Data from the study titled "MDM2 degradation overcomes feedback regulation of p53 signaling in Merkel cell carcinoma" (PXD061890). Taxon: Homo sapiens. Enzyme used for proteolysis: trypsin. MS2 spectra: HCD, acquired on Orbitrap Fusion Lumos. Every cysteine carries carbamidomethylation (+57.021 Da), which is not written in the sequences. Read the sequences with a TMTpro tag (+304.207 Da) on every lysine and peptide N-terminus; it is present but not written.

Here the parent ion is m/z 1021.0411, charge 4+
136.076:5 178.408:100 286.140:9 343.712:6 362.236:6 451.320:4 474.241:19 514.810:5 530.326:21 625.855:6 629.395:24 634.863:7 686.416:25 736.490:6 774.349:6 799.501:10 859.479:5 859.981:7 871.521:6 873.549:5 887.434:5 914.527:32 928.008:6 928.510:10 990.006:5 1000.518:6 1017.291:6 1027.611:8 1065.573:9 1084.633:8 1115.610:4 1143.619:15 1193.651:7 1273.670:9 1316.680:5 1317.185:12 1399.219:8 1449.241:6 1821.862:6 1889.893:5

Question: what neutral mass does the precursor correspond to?
Taking the proton mass 1.00728 off the m/z and then multiplying by 4 gives 4080.135 Da.

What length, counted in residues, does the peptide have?
The peptide has 33 residues.

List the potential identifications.
GPAVGIDLGTTYSCVGVFQHGKVEIIANDQGNR
Est. probability: 0.99
Could also be: none found

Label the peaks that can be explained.
imm Y 136.076; int(GID) 286.140; b1 362.236; y4 474.241; b3 530.326; b4 629.395; b5 686.416; y7 774.349; b6 799.501; y13++ 859.479; y13++ 13C 859.981; y8 887.434; b7 914.527; y14++ 928.008; y14++ 13C 928.510; y9 1000.518; b8 1027.611; y16++ 1065.573; b9 1084.633; y18++ 1143.619; y21++ 1316.680; y21++ 13C 1317.185

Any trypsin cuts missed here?
Yes, 1: after K22.

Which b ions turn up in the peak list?
b1, b3, b4, b5, b6, b7, b8 and b9.